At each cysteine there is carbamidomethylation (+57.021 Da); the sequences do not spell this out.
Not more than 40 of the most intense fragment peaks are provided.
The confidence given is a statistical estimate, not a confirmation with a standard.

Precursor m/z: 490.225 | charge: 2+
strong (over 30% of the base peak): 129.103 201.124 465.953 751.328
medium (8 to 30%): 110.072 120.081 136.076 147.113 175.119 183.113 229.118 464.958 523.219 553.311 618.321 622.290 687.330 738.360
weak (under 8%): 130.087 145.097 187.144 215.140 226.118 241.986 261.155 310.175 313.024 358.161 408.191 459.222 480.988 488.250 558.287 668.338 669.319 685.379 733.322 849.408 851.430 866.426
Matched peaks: 129.103 = y1-H2O | 130.087 = y1-NH3 | 147.113 = y1 | 201.124 = a2 | 229.118 = b2 | 261.155 = y2 | 358.161 = b3 | 408.191 = y3 | 459.222 = y4-CH4SO | 523.219 = y4 | 558.287 = y5-CH4SO | 622.290 = y5 | 687.330 = y6-CH4SO | 733.322 = y6-H2O | 751.328 = y6
Match: DLEVDM(+15.99)NK [secure, 99%]
Modified residues: oxidation on M6
Formula: C39H66N10O17S
Calculated mass: 978.4328 Da
Source protein: Long-chain-fatty-acid--CoA ligase ACSBG2 (ACSBG2, Q5FVE4)
Protein's organism: Homo sapiens
Observed mass: 978.435 Da
Order not fixed by the main ion series: D1-L2

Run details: Organism: Homo sapiens. Cleaved with trypsin. Tandem mass spectra were obtained by HCD.